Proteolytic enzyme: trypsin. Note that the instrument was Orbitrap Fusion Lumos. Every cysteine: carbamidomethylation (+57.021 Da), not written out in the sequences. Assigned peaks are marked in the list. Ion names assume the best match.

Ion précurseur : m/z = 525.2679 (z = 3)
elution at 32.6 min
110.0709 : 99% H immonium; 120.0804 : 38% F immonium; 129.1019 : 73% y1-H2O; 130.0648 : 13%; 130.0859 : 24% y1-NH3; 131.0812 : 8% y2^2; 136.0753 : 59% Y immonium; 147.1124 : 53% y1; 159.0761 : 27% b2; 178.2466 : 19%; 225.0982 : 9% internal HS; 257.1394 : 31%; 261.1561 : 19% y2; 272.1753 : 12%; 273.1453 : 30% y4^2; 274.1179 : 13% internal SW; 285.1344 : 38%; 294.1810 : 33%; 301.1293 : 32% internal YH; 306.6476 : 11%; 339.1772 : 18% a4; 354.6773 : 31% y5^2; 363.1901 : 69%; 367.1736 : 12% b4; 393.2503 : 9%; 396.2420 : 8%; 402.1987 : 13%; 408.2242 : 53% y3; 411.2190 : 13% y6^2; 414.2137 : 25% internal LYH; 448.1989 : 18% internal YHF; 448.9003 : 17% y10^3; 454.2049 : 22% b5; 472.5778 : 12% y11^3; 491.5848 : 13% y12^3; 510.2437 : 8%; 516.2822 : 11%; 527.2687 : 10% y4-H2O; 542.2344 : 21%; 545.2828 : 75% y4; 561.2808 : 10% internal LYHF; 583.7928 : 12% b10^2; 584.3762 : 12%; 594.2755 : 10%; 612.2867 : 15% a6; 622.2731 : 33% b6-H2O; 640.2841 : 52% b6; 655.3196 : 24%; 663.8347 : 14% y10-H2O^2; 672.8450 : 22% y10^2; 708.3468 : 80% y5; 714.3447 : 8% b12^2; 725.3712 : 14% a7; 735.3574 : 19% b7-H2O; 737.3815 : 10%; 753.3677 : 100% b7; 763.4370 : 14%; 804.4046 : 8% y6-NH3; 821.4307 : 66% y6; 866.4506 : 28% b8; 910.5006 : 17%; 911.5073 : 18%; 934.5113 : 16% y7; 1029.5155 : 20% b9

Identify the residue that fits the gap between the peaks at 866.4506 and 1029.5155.
That is a gap of 163.0649, so it matches tyrosine (Y) (residue mass 163.0633).

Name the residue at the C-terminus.
Lysine [K].

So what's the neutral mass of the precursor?
The expression (m/z − 1.00728) × 3 evaluates to 1572.782 Da.

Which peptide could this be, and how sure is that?
TGAHSWILYHFNK (99%)
Probably mixed in: HFQELVFK [z=2] - 285.13 -> b2 | 294.18 -> y2 | 393.25 -> y3 | 542.23 -> b4 | 655.32 -> b5 | 763.44 -> y6 | 910.50 -> y7